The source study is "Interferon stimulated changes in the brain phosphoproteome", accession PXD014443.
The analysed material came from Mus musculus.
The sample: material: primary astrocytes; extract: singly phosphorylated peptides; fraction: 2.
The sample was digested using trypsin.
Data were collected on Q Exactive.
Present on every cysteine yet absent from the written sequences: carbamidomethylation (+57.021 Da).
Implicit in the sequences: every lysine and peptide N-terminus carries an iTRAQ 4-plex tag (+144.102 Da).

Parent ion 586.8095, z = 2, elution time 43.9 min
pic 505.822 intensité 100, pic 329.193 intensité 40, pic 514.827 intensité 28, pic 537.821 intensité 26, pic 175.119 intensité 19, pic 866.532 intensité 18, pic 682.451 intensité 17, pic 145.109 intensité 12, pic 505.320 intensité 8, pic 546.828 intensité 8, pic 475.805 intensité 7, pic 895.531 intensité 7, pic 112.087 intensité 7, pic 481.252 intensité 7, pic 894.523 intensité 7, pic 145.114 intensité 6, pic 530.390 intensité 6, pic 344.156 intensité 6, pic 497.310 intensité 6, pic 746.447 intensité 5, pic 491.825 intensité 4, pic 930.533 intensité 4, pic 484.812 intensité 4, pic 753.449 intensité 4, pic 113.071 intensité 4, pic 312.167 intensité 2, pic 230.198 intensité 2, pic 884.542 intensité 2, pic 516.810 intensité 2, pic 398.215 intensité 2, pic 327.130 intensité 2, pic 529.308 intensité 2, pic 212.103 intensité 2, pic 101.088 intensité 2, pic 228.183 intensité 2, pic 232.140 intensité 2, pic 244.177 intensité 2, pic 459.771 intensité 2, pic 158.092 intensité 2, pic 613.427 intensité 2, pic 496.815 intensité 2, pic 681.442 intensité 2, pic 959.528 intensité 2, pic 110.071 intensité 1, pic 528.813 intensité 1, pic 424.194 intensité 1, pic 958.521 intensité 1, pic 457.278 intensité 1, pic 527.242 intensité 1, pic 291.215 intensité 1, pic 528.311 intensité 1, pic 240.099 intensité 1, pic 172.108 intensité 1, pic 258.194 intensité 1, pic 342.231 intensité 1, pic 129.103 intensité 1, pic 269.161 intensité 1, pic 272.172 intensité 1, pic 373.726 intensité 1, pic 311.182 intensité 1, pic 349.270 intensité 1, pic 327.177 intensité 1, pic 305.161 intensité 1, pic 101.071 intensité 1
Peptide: LKM[Oxidation]S[Phospho]PGR
Conf.: 0.99
Molecular formula: C41[13C]6H86N13[15N]2O15PS
Intensity explained: 31%
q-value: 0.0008
Neutral mass: 1171.604 Da
Order taken from the database: M3-S4
Peak annotations:
pic 505.822 intensité 100 (n/a), pic 329.193 intensité 40 (y3), pic 514.827 intensité 28 (n/a), pic 537.821 intensité 26 (precursor-H3PO4^2), pic 175.119 intensité 19 (y1), pic 866.532 intensité 18 (n/a), pic 682.451 intensité 17 (n/a), pic 145.109 intensité 12 (intact tag), pic 505.320 intensité 8 (n/a), pic 546.828 intensité 8 (n/a), pic 475.805 intensité 7 (n/a), pic 895.531 intensité 7 (n/a), pic 112.087 intensité 7 (immonium R-NH3), pic 481.252 intensité 7 (n/a), pic 894.523 intensité 7 (n/a), pic 145.114 intensité 6 (n/a), pic 530.390 intensité 6 (b2), pic 344.156 intensité 6 (n/a), pic 497.310 intensité 6 (n/a), pic 746.447 intensité 5 (b4-H3PO4), pic 491.825 intensité 4 (n/a), pic 930.533 intensité 4 (n/a), pic 484.812 intensité 4 (n/a), pic 753.449 intensité 4 (n/a), pic 113.071 intensité 4 (n/a), pic 312.167 intensité 2 (y3-NH3), pic 230.198 intensité 2 (a1), pic 884.542 intensité 2 (n/a), pic 516.810 intensité 2 (n/a), pic 398.215 intensité 2 (y4-H3PO4), pic 327.130 intensité 2 (n/a), pic 529.308 intensité 2 (n/a), pic 212.103 intensité 2 (n/a), pic 101.088 intensité 2 (n/a), pic 228.183 intensité 2 (n/a), pic 232.140 intensité 2 (y2), pic 244.177 intensité 2 (n/a), pic 459.771 intensité 2 (n/a), pic 158.092 intensité 2 (y1-NH3), pic 613.427 intensité 2 (b3-CH4SO), pic 496.815 intensité 2 (n/a), pic 681.442 intensité 2 (n/a), pic 959.528 intensité 2 (n/a), pic 110.071 intensité 1 (n/a), pic 528.813 intensité 1 (n/a), pic 424.194 intensité 1 (n/a), pic 958.521 intensité 1 (n/a), pic 457.278 intensité 1 (n/a), pic 527.242 intensité 1 (n/a), pic 291.215 intensité 1 (n/a), pic 528.311 intensité 1 (n/a), pic 240.099 intensité 1 (n/a), pic 172.108 intensité 1 (n/a), pic 258.194 intensité 1 (b1), pic 342.231 intensité 1 (n/a), pic 129.103 intensité 1 (n/a), pic 269.161 intensité 1 (n/a), pic 272.172 intensité 1 (n/a), pic 373.726 intensité 1 (b4-H3PO4^2), pic 311.182 intensité 1 (y3-H2O), pic 349.270 intensité 1 (n/a), pic 327.177 intensité 1 (n/a), pic 305.161 intensité 1 (n/a), pic 101.071 intensité 1 (n/a)